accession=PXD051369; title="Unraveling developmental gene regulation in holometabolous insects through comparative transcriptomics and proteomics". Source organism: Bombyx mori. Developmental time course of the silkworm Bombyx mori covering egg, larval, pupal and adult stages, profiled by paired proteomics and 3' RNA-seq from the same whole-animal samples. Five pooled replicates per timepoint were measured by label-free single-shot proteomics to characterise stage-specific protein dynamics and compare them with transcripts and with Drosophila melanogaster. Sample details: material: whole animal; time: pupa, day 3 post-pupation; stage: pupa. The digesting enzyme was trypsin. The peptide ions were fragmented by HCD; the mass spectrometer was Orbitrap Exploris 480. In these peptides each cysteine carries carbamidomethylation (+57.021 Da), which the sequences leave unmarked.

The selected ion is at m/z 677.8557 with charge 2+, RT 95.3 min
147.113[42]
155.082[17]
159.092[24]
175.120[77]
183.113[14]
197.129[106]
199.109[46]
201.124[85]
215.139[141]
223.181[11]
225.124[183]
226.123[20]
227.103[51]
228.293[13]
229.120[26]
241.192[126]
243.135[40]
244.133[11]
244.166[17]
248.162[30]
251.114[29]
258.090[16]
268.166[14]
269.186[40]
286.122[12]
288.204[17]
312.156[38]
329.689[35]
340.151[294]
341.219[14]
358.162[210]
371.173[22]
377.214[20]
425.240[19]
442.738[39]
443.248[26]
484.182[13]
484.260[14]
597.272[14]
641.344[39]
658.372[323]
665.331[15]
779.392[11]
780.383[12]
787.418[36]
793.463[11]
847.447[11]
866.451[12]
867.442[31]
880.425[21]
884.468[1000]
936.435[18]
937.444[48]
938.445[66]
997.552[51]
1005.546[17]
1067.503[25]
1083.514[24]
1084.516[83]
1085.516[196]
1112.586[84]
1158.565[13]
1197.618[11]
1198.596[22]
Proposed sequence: ELDIPEPCIIR (prob. 99%)
Mods: only the fixed ones
Calculated mass: 1353.6962 Da
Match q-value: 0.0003
Measured neutral mass: 1353.697 Da
Identified fragments:
| m/z | ion |
|---|---|
| 175.120 | y1 |
| 199.109 | internal PE-CO |
| 201.124 | internal LD-CO |
| 215.139 | a2 |
| 225.124 | b2-H2O |
| 227.103 | internal PE |
| 229.120 | internal LD |
| 243.135 | b2 |
| 258.090 | internal PC |
| 288.204 | y2 |
| 329.689 | y5²⁺ |
| 340.151 | b3-H2O |
| 358.162 | b3 |
| 371.173 | internal PCI |
| 442.738 | y7²⁺ |
| 484.260 | internal PCII |
| 597.272 | internal PEPCI |
| 641.344 | y5-NH3 |
| 658.372 | y5 |
| 787.418 | y6 |
| 866.451 | y7-H2O |
| 867.442 | y7-NH3 |
| 884.468 | y7 |
| 997.552 | y8 |
| 1067.503 | b9 |
| 1112.586 | y9 |